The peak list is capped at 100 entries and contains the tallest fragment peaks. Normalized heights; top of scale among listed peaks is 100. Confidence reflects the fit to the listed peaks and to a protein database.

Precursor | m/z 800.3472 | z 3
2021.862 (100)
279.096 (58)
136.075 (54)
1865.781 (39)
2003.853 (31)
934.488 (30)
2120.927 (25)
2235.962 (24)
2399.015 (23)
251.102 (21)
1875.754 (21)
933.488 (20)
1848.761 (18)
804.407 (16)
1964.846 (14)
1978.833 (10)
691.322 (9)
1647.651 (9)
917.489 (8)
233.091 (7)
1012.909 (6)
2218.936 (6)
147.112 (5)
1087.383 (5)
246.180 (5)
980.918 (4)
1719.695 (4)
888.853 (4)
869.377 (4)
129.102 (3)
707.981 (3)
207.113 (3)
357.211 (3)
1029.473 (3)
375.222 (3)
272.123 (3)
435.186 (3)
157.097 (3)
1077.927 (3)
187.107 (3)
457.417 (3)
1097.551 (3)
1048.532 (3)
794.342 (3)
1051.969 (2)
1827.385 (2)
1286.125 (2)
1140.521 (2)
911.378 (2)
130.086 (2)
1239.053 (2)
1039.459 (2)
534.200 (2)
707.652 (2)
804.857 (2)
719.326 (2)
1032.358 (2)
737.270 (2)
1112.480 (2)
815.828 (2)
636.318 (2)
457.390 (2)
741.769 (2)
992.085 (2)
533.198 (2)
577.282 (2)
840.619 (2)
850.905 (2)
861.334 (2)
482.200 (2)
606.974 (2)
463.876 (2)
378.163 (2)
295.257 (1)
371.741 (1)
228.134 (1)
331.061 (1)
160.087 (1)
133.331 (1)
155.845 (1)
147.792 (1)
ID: YDVGVEEAGEYTMILNSDEVK with a calcium ion in place of two protons (+37.947 Da) (unlocalised)
Estimated confidence: 0.90
Peaks accounted for:
m/z 2021.862: y18
m/z 279.096: b2
m/z 136.075: Imm-Y
m/z 1865.781: y16
m/z 2003.853: y18-H2O
m/z 2120.927: y19
m/z 2235.962: y20
m/z 2399.015: precursor
m/z 251.102: a2
m/z 1848.761: y16-NH3
m/z 804.407: y7
m/z 1964.846: y17
m/z 691.322: y6
m/z 917.489: y8
m/z 2218.936: y20-NH3
m/z 147.112: y1
m/z 1087.383: b10
m/z 246.180: y2
m/z 129.102: y1-H2O
m/z 707.981: y19+++ isotope
m/z 357.211: y3-H2O
m/z 375.222: y3
m/z 272.123: internal DVG
m/z 435.186: b4
m/z 157.097: internal VG
m/z 1048.532: y9
m/z 794.342: precursor-H2O+++
m/z 1051.969: y19-H2O++
m/z 130.086: y1-NH3
m/z 707.652: y19+++
m/z 577.282: y5
m/z 378.163: b3
m/z 228.134: internal LN

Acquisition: Sample: Arabidopsis thaliana. Recorded for this sample: strain: Col-0; extract: anti-YFP co-immunoprecipitate. The sample was digested using trypsin. MS used: Q Exactive. Peaks come from MaxQuant's processed lists, in which most multiply charged fragments are given as 1+.